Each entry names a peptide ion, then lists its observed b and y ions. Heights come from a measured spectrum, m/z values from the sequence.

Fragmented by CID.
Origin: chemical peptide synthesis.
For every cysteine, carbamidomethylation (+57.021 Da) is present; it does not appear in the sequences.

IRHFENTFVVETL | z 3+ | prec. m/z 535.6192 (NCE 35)
204.129	1	b3++
233.150	95	y2+
270.192	5	b2+
277.664	6	b4++
342.185	40	b5++
362.192	35	y3+
399.206	24	b6++
407.251	14	b3+
449.730	38	b7++
461.261	38	y4+
523.264	37	b8++
554.320	5	b4+
560.329	6	y5+
572.799	249	b9++
622.333	192	b10++
668.333	4	y11++
683.362	4	b5+
686.854	814	b11++
707.397	1	y6+
737.378	999	b12++
746.383	1	y12++
797.405	3	b6+
922.488	1	y8+
1045.521	2	b8+
1051.531	1	y9+
1144.590	3	b9+
1243.658	2	b10+

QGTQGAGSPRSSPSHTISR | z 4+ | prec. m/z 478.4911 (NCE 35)
175.119	19	y1+
186.087	11	b2+
188.121	3	y3++
205.119	1	y5+++
234.129	2	y6+++
238.645	5	y4++
262.151	39	y2+
266.480	2	y7+++
287.135	27	b3+
307.174	39	y5++
324.502	6	y9+++
375.235	50	y3+
376.535	14	y10+++
399.217	26	y7++
408.886	53	y11+++
415.194	17	b4+
437.897	99	y12+++
442.733	38	y8++
456.904	348	y13+++
472.215	198	b5+
476.283	12	y4+
480.583	1	y14+++
486.249	6	y9++
499.590	999	y15+++
512.910	21	b16+++
514.249	8	b11++
542.276	63	y16+++
543.252	13	b6+
550.605	14	b17+++
557.765	15	b12++
564.299	12	y10++
575.959	71	y17+++
594.966	44	y18+++
600.274	11	b7+
606.292	7	b13++
612.826	18	y11++
613.342	19	y5+
649.808	11	b14++
684.853	23	y13++
687.306	1	b8+
700.374	9	y6+
720.371	6	y14++
748.882	17	y15++
768.861	1	b16++
784.358	1	b9+
797.426	1	y7+
825.403	1	b17++
884.458	3	y8+
1027.492	1	b11+
1439.735	1	y14+

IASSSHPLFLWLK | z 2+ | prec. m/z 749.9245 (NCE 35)
260.197	50	y2+
272.160	35	b3+
292.145	9	b6++
340.672	35	b7++
359.193	18	b4+
397.214	15	b8++
410.260	33	y6++
446.225	122	b5+
446.276	122	y3+
527.290	33	b10++
527.316	33	y8++
559.360	137	y4+
570.832	65	y9++
583.283	296	b6+
614.348	669	y10++
620.330	115	b11++
657.864	478	y11++
676.872	68	b12++
680.336	48	b7+
693.382	593	y12++
706.429	134	y5+
793.420	80	b8+
819.513	71	y6+
916.565	999	y7+
940.489	178	b9+
1053.573	496	b10+
1053.624	496	y8+
1140.656	77	y9+
1227.688	37	y10+
1239.652	232	b11+
1314.720	111	y11+
1352.736	226	b12+
1385.758	4	y12+

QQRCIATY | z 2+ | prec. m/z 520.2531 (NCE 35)
182.081	308	y1+
257.124	15	b2+
283.129	211	y2+
287.132	11	b4++
354.166	66	y3+
379.192	53	b6++
392.195	5	y6++
413.226	36	b3+
429.716	999	b7++
456.224	79	y7++
467.250	84	y4+
573.256	25	b4+
627.281	47	y5+
686.340	77	b5+
757.377	161	b6+
783.382	23	y6+
858.425	200	b7+
911.440	7	y7+

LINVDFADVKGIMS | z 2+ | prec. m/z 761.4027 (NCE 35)
227.175	31	b2+
237.090	152	y2+
341.218	120	b3+
350.174	10	y3+
375.197	14	y7++
407.196	24	y4+
440.287	115	b4+
484.250	10	y9++
535.291	359	y5+
555.314	147	b5+
558.308	19	b10++
586.819	105	b11++
591.297	21	y11++
634.359	190	y6+
643.361	369	b12++
648.319	179	y12++
702.382	209	b6+
704.861	102	y13++
708.881	554	b13++
749.386	214	y7+
773.419	107	b7+
820.423	319	y8+
888.446	140	b8+
967.492	323	y9+
987.515	349	b9+
1082.519	559	y10+
1115.609	82	b10+
1172.631	128	b11+
1181.587	104	y11+
1285.715	999	b12+
1295.630	229	y12+
1408.714	4	y13+
1416.755	11	b13+

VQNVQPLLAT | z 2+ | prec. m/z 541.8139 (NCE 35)
191.103	40	y2+
228.134	466	b2+
304.187	18	y3+
342.177	147	b3+
417.271	29	y4+
441.246	553	b4+
514.324	750	y5+
569.304	999	b5+
642.382	235	y6+
666.357	25	b6+
741.451	33	y7+
779.441	181	b7+
855.493	241	y8+
892.525	309	b8+
963.562	50	b9+

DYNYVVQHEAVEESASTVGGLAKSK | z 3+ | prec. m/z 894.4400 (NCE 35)
279.098	31	b2+
302.195	12	y6++
362.240	27	y3+
393.140	86	b3+
433.277	31	y4+
474.280	76	y10++
510.233	29	b8++
546.361	38	y5+
553.314	36	y12++
556.204	162	b4+
574.754	51	b9++
603.382	88	y6+
610.273	109	b10++
655.272	181	b5+
659.807	44	b11++
660.404	407	y7+
682.357	50	y14++
724.328	83	b12++
731.891	22	y15++
754.341	98	b6+
759.472	264	y8+
767.410	236	y16++
788.849	160	b13++
831.931	150	y17++
832.365	150	b14++
860.520	268	y9+
867.884	160	b15++
882.399	202	b7+
900.460	21	y18++
911.400	12	b16++
947.552	269	y10+
961.924	25	b17++
964.490	253	y19++
1011.458	41	b18++
1014.024	999	y20++
1018.589	166	y11+
1019.458	199	b8+
1063.558	692	y21++
1068.479	70	b20++
1105.621	239	y12+
1125.021	31	b21++
1145.090	350	y22++
1148.501	108	b9+
1202.111	158	y23++
1219.538	142	b10+
1224.588	20	b23++
1234.664	106	y13+
1283.643	15	y24++
1318.606	180	b11+
1363.706	72	y14+
1447.649	76	b12+
1462.775	22	y15+
1533.812	25	y16+
1576.691	30	b13+
1662.854	7	y17+
1734.761	19	b15+
1799.913	4	y18+
1922.840	6	b17+
1927.972	3	y19+

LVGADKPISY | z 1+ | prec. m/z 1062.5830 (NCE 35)
341.218	70	b4+
382.197	9	y3+
456.245	665	b5+
479.250	203	y4+
584.340	959	b6+
607.345	542	y5+
681.393	170	b7+
722.372	164	y6+
793.409	85	y7+
794.477	734	b8+
850.430	669	y8+
881.509	999	b9+
949.499	56	y9+